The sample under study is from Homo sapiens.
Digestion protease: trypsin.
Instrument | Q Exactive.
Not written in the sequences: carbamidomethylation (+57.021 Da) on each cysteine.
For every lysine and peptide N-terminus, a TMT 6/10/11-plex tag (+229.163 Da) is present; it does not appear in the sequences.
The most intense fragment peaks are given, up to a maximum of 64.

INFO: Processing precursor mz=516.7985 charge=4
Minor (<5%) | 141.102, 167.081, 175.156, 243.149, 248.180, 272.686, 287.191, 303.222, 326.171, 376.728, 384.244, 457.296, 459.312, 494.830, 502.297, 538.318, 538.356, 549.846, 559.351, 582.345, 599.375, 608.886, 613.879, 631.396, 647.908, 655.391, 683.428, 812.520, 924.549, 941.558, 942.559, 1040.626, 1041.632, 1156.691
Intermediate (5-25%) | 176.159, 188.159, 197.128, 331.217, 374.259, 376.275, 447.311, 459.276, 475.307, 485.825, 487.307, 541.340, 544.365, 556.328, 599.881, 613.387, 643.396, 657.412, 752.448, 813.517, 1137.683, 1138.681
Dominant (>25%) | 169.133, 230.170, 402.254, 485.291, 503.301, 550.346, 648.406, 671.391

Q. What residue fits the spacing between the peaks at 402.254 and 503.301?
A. The interval measures 101.047 and matches threonine (T), residue mass 101.048.

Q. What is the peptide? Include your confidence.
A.
1) TATPAPVEKS[Phospho]PAK | 0.95

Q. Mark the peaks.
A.
169.13 → int. PV-CO
197.13 → int. PV
230.17 → cleaved tag
272.69 → y3++
303.22 → a1
326.17 → int. PVE
331.22 → b1
374.26 → a2
376.28 → y1
384.24 → b2-H2O
402.25 → b2
447.31 → y2
459.31 → int. EK-CO
475.31 → a3
485.29 → b3-H2O
485.83 → y5-H3PO4++
487.31 → int. EK
503.30 → b3
544.37 → y3
550.35 → y6-H3PO4++
582.35 → b4-H2O
599.88 → y7-H3PO4++
613.39 → y4-H3PO4
643.40 → a5
648.41 → y8-H3PO4++
671.39 → b5
683.43 → int. PVEK

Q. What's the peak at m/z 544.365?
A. The signal at m/z 544.365 corresponds to y3, namely the last 3 residues (PAK), charge 1+.

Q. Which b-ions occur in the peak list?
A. b1, b2, b3 and b5.

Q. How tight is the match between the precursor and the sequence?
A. Theoretical m/z 516.7982; mass error +0.6 ppm.

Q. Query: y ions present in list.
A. y1, y2 and y3.